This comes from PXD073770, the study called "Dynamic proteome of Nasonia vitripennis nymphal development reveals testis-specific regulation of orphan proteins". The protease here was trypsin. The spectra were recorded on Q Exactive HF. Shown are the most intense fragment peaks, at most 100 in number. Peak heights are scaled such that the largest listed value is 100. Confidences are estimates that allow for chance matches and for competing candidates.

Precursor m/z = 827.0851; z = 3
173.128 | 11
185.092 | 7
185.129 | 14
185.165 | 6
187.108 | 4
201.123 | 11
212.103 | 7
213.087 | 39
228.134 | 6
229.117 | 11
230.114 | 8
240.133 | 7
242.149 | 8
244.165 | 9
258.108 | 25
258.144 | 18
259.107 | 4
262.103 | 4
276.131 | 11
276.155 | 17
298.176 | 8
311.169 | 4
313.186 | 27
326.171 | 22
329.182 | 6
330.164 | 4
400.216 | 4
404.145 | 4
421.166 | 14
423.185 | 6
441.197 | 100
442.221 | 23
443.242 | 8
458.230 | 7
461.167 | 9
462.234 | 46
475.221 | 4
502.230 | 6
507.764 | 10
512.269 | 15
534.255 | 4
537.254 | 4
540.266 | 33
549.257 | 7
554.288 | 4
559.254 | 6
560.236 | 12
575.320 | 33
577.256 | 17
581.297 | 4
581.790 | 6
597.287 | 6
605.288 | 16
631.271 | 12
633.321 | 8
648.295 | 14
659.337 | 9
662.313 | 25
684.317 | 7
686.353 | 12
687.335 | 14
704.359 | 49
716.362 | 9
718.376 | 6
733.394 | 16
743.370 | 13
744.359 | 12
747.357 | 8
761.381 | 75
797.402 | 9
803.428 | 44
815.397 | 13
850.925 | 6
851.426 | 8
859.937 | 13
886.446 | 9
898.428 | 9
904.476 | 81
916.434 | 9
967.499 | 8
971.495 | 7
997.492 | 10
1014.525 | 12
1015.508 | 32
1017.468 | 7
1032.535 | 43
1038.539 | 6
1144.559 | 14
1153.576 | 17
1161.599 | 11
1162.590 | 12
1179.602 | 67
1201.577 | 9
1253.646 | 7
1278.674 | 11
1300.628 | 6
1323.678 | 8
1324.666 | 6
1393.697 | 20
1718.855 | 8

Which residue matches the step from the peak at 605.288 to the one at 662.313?
Taking the difference yields 57.025, in agreement with glycine (G), residue mass 57.021.

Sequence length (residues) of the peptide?
Its length is 21 residues.

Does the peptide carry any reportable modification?
No modifications to list.

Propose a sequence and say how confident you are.
AIQEYGVPDIDVFQTVELWEK [0.99]

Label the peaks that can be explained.
int TV-CO at 173.128; int PD-CO at 185.092; b2 at 185.129; int TV at 201.123; int QT-H2O at 212.103; int PD at 213.087; int DI at 229.117; int QT at 230.114; int IQ at 242.149; int QE at 258.108; y2-H2O at 258.144; y2 at 276.155; int QTV-H2O at 311.169; b3 at 313.186; int PDI at 326.171; int QTV at 329.182; int TVE at 330.164; int PDID at 441.197; y3 at 462.234; y8-H2O++ at 507.764; int IQEY at 534.255; int PDIDV at 540.266; y4 at 575.320; y9-H2O++ at 581.297; y9-NH3++ at 581.790; b5 at 605.288; b6 at 662.313; y5-H2O at 686.353; y5-NH3 at 687.335; y5 at 704.359; b7-H2O at 743.370; b7-NH3 at 744.359; b7 at 761.381; y6 at 803.428; y14-H2O++ at 850.925; y14-NH3++ at 851.426; y14++ at 859.937; y7 at 904.476; y8-H2O at 1014.525; y8-NH3 at 1015.508; y8 at 1032.535; y9-H2O at 1161.599; y9 at 1179.602; b11 at 1201.577; y10 at 1278.674; b12 at 1300.628; y11 at 1393.697; y14 at 1718.855

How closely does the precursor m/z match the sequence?
From the calculated m/z, 827.0846, an error of +0.7 ppm follows.

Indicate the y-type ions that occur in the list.
y2, y3, y4, y5, y6, y7, y8, y9, y10, y11 and y14.

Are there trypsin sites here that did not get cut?
No.

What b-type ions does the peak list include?
b2, b3, b5, b6, b7, b11 and b12.